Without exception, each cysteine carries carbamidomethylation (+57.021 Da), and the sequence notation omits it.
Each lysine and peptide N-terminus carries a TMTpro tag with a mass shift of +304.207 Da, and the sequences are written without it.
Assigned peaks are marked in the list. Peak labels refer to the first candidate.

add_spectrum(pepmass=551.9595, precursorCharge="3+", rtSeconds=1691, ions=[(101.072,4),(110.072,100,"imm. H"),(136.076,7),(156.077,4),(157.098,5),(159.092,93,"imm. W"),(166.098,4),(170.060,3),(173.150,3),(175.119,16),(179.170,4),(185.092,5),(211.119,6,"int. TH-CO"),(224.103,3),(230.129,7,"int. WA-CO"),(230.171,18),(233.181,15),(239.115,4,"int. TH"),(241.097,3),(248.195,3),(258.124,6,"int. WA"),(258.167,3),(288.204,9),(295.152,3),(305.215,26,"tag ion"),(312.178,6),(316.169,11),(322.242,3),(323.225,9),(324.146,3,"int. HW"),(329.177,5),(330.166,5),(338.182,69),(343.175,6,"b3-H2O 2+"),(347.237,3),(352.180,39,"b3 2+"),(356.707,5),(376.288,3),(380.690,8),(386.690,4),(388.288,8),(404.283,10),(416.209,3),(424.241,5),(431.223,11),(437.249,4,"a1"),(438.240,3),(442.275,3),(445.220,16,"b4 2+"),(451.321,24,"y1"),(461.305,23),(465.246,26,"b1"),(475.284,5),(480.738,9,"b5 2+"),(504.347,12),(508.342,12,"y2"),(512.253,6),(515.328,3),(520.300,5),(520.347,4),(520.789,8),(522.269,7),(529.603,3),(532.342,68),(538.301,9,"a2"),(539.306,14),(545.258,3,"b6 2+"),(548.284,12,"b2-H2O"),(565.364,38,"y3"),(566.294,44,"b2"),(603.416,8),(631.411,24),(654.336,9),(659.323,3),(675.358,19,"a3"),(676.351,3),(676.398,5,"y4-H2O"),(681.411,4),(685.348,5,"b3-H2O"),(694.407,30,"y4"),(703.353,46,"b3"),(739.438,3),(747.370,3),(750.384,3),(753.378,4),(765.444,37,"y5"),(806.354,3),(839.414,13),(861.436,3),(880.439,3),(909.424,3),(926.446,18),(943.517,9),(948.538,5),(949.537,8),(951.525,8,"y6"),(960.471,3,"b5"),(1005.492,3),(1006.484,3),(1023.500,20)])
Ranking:
1. CTHWAEGGK: secure, 99%
Elemental formula: C60[13C]14H114N16[15N]4O20S
Monoisotopic mass: 1652.8590 Da
Bond coverage: 8 of 8
Protein match: C-1-tetrahydrofolate synthase, cytoplasmic (MTHFD1, P11586)
Protein's organism: Homo sapiens
Residues whose order the peaks leave open: none

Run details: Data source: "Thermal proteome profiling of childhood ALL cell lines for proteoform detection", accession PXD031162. The analysed material came from Homo sapiens. Cells heated 3 min at 8 temperatures (41–63 °C), freeze-thaw lysis, soluble fraction digested with Lys-C/trypsin, TMTpro 16-plex labeled (two cell lines per set), HiRIEF fractionation (pI 3-10), nanoLC C18 on Q Exactive HF, DDA top5 HCD. Conditions of this sample: material: cells; health: childhood B cell precursor acute lymphoblastic leukemia; extract: soluble protein after heat treatment; fraction: 55. The peptides come from proteins digested with trypsin. For these measurements the instrument was Q Exactive HF and fragmentation was done by HCD.